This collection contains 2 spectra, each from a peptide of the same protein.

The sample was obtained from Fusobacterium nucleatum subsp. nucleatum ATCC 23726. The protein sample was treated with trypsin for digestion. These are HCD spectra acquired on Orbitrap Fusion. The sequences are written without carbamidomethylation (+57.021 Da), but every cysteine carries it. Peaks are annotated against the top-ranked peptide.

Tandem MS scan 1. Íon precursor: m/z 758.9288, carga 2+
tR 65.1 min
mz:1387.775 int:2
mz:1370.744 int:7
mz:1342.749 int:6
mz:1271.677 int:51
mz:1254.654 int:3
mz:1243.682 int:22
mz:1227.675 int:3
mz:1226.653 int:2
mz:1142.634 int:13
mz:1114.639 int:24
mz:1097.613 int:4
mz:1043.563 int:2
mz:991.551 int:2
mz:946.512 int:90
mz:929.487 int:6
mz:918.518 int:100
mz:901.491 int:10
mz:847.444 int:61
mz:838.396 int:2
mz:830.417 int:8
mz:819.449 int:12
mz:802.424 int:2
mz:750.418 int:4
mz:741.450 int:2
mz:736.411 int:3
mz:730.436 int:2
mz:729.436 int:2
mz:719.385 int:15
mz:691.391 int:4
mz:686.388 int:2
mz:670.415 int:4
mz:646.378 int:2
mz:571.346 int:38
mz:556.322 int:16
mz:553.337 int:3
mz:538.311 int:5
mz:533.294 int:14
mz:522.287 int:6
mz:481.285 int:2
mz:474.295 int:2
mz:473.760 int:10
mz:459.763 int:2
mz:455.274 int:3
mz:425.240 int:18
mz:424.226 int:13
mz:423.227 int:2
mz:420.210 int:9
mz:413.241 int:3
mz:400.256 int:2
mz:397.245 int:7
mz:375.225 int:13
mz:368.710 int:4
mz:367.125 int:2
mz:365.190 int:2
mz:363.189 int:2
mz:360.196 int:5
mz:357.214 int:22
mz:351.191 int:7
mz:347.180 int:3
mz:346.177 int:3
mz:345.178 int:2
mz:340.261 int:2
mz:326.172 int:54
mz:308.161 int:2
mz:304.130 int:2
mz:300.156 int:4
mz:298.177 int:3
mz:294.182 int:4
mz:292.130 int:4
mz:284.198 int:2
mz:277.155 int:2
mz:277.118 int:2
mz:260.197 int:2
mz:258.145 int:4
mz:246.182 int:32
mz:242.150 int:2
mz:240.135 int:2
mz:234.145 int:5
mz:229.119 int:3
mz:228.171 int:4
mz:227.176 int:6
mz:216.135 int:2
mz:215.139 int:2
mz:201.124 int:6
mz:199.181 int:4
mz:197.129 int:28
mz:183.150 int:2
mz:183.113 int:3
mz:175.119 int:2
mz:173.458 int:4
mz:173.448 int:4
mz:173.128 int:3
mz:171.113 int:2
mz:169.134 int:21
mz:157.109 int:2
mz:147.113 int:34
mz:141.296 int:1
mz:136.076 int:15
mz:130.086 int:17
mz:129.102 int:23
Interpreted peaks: 147.113 y1, 246.182 y2, 375.225 y3, 474.295 y4, 571.346 y5, 670.415 y6, 455.274 b5, 556.322 b6, 719.385 b7, 360.196 b7++, 847.444 b8, 424.226 b8++, 946.512 b9, 473.760 b9++, 1043.563 b10, 522.287 b10++, 1142.634 b11, 1271.677 b12, 1370.744 b13, 129.102 y1-H2O, 130.086 y1-NH3, 228.171 y2-H2O, 357.214 y3-H2O, 553.337 y5-H2O, 1342.749 y13-H2O, 538.311 b6-H2O, 351.191 b7-H2O++, 830.417 b8-NH3, 929.487 b9-NH3, 1254.654 b12-NH3, 691.391 a7, 819.449 a8, 918.518 a9, 1114.639 a11, 1243.682 a12, 750.418 p-NH3++, 169.134 internal-VP-CO, 171.113 internal-IG, 197.129 internal-VP, 201.124 internal-VE-CO, 229.119 internal-VE, 292.130 internal-YQ, 308.161 internal-PVE-H2O, 326.172 internal-PVE, 425.240 internal-VPVE, 136.076 Imm-Y
Best match: RIGGATYQVPVEVK
Estimated probability: 99%
Alternatives: none close

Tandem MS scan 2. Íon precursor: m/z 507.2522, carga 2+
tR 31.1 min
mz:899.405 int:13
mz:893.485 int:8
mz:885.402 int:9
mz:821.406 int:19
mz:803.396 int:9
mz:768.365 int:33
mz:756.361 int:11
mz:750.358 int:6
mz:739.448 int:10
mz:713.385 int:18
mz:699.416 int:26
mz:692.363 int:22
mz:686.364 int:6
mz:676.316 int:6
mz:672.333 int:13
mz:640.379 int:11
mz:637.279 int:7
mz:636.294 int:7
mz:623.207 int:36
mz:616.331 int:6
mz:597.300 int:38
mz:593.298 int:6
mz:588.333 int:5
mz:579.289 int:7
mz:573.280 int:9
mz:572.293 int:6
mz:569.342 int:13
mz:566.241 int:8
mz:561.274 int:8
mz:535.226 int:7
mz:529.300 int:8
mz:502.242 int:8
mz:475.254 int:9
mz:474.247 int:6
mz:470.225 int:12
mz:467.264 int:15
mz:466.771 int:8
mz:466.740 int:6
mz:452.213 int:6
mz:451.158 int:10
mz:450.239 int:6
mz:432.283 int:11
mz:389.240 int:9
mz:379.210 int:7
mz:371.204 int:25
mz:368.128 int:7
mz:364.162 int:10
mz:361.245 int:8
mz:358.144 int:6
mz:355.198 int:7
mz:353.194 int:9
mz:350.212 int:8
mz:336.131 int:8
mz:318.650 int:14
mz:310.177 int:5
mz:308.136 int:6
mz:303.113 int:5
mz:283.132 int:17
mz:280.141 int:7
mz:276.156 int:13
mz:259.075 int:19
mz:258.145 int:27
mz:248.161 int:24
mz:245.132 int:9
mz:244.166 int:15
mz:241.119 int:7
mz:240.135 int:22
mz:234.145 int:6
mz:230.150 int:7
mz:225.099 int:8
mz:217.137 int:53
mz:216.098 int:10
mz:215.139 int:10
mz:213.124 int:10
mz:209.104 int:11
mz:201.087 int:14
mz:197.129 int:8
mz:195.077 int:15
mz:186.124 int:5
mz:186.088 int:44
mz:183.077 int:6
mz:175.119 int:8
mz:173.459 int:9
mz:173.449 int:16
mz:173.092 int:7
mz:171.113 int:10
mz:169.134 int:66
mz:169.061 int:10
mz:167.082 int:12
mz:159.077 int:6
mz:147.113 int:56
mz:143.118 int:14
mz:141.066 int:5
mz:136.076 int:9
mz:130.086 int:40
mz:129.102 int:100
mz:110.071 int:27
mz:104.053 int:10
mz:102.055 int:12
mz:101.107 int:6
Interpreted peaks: 147.113 y1, 276.156 y2, 389.240 y3, 593.298 y5, 756.361 y6, 885.402 y7, 258.145 b2, 129.102 y1-H2O, 130.086 y1-NH3, 529.300 y5-CH4SO, 692.363 y6-CH4SO, 821.406 y7-CH4SO, 240.135 b2-H2O, 241.119 b2-NH3, 803.396 b7-CH4SO, 101.107 a1, 230.150 a2, 475.254 p-CH4SO++, 102.055 Imm-E, 104.053 Imm-M, 136.076 Imm-Y
Best match: KEYGM(ox)IEK
Estimated probability: 99%
Alternatives: none close

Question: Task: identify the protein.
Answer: Small ribosomal subunit protein uS7 (rpsG, Q8RIM0).

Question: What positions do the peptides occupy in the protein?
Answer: RIGGATYQVPVEVK (79-92), KEYGMIEK (112-119).

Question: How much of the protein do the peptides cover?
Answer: Coverage: 22 of 156 residues, 14%.